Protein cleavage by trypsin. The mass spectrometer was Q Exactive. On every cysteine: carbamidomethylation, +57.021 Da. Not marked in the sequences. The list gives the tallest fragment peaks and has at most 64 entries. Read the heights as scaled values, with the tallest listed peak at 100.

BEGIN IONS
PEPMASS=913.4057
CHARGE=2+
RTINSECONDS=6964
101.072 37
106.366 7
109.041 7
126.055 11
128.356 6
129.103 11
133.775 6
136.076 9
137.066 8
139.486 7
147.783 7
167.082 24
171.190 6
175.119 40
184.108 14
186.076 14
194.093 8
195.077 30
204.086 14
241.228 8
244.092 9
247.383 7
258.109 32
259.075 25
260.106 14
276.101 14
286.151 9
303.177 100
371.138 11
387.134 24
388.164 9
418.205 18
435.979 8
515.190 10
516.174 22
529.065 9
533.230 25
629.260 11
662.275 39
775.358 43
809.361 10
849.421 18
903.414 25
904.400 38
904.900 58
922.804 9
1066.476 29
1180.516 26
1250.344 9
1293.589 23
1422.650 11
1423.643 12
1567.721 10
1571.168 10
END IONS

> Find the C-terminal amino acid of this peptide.
R, arginine.

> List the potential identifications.
QM[+15.9949]QELNYQLEDDQR (firm, 99%)

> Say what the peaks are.
a1 = 101.072, Y immonium = 136.076, y1 = 175.119, internal DQ = 244.092, internal QE = 258.109, b2-NH3 = 259.075, b2 = 276.101, y2-NH3 = 286.151, y2 = 303.177, b3-NH3 = 387.134, y3 = 418.205, b4-H2O = 515.190, b4-NH3 = 516.174, y4 = 533.230, b5-NH3 = 629.260, y5 = 662.275, y6 = 775.358, y7 = 903.414, precursor-H2O^2+ = 904.400, precursor-NH3^2+ = 904.900, y8 = 1066.476, y9 = 1180.516, b10 = 1293.589, y11 = 1422.650, y11 isotope = 1423.643

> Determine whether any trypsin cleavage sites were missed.
No.